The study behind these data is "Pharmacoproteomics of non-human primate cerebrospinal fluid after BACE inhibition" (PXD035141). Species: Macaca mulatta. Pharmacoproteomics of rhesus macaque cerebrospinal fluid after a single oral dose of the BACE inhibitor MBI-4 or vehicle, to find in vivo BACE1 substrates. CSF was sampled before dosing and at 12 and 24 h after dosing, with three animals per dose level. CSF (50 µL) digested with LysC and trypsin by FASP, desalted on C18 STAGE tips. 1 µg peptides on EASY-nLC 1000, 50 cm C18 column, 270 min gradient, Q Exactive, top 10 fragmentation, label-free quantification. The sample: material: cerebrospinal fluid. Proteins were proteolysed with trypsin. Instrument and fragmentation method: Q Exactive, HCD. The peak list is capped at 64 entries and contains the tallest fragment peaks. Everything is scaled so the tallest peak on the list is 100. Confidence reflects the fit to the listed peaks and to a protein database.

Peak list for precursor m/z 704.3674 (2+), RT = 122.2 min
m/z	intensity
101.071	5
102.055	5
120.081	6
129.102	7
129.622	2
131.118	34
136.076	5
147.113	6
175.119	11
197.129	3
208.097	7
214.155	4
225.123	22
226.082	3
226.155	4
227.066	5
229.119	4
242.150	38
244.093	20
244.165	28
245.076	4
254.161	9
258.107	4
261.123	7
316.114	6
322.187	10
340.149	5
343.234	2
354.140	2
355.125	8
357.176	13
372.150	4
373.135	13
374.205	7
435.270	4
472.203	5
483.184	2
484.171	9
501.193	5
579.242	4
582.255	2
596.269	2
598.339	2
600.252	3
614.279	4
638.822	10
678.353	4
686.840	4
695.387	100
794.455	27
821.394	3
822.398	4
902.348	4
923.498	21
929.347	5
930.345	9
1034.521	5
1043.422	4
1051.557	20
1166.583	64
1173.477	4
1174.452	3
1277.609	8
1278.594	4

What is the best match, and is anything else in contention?
* IQDQEVPYIFR, probability 99%

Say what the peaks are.
- y1 +R, 175.119
- y2 +F, 322.187
- y3 +I, 435.270
- y4 +Y, 598.339
- y5 +P, 695.387
- y6 +V, 794.455
- y7 +E, 923.498
- y8 +Q, 1051.557
- y9 +D, 1166.583
- b2 +IQ, 242.150
- b3 +D, 357.176
- b5 +QE, 614.279
- y8-17, 1034.521
- y10-17, 1277.609
- y10-18^2, 638.822
- b2-17, 225.123
- b3-17, 340.149
- b5-18, 596.269
- a2, 214.155
- int. VP, 197.129
- int. EV, 229.119
- int. QD, 244.093
- int. QE, 258.107
- int. PY, 261.123
- int. DQE-18, 355.125
- int. QDQ, 372.150
- int. DQE, 373.135
- int. PYI, 374.205
- int. DQEV, 472.203
- int. QDQE, 501.193
- imm(Q), 101.071
- imm(E), 102.055
- imm(F), 120.081
- imm(Y), 136.076

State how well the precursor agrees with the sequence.
The calculated m/z comes out at 704.3670, for an error of +0.6 ppm.